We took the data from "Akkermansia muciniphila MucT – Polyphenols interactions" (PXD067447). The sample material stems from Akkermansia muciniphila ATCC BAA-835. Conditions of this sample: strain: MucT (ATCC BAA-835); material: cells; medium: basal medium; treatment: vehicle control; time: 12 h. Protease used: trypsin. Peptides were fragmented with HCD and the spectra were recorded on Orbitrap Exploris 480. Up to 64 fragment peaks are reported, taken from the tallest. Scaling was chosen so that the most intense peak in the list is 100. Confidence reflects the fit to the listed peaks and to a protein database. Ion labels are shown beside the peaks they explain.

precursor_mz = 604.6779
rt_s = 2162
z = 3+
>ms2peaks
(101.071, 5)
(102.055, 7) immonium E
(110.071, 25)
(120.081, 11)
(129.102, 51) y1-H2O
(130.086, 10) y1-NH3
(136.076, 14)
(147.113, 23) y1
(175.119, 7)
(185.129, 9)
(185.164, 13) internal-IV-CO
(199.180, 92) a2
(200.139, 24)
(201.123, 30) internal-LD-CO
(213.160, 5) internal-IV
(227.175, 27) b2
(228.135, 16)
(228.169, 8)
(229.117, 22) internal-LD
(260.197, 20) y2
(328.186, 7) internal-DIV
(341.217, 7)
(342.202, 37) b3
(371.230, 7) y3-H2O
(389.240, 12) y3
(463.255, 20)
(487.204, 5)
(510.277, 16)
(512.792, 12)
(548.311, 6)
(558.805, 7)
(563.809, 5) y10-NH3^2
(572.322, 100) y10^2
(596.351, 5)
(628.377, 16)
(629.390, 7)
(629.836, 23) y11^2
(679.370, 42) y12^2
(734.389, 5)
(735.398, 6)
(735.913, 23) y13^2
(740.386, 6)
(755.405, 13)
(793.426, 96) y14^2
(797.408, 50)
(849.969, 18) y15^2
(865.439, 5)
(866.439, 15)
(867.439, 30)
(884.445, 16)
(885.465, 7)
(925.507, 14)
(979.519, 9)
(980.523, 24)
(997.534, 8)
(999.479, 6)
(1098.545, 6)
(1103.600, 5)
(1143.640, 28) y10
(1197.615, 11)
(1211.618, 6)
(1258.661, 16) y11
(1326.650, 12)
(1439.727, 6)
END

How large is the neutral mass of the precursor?
The neutral mass is 1811.012 Da, from (m/z − 1.00728) × 3.

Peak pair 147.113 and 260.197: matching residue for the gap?
The distance between the peaks is 113.084, which fits the residue mass of leucine or isoleucine (L/I), 113.084.

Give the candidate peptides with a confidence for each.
{"LLDIVDPTARTIDELK": "high"}

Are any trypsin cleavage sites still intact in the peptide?
Count: 1. Location: after R10.

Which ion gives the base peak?
The peak at m/z 572.322 comes from y10^2, that is, the last 10 residues (PTARTIDELK), charge 2+.

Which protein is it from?
Small ribosomal subunit protein uS10 (rpsJ, B2UMU1), residues 73 to 88.

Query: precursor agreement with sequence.
Theoretical m/z = 604.6753, thus error = +4.3 ppm.